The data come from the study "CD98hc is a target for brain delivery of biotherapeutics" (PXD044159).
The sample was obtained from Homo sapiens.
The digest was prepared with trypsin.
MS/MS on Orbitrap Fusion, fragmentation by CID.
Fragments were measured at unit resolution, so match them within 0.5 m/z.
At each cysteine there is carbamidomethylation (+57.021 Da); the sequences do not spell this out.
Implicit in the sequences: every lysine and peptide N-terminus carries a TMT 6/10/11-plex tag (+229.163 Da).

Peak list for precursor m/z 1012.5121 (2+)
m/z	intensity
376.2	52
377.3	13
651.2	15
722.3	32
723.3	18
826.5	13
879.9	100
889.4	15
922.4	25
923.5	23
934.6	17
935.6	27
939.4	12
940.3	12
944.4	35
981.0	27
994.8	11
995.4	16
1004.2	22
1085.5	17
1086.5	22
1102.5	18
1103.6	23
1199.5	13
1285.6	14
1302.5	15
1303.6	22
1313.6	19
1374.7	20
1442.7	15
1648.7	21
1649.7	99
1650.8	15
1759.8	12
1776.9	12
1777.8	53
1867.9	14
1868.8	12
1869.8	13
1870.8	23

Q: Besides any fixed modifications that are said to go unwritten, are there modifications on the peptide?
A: None to report.

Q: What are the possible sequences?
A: HESENLYSIACDK
Probability: 99%

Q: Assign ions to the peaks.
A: 376.2: y1, 722.3: y4, 922.4: y6, 1004.2: p-NH3(2+), 1648.7: b12, 1102.5: b7, 723.3: y4 iso1, 1085.5: y7, 651.2: y3, 1302.5: b9, 1285.6: b9-NH3, 377.3: y1 iso1, 826.5: b5, 939.4: b6

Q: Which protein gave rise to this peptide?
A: Collagen alpha-2(VI) chain (COL6A2, P12110), residues 767 to 779.

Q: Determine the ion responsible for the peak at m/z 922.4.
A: That peak, m/z 922.4, is y6: the last 6 residues (SIACDK), charge 1+.

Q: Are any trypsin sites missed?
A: The peptide contains none.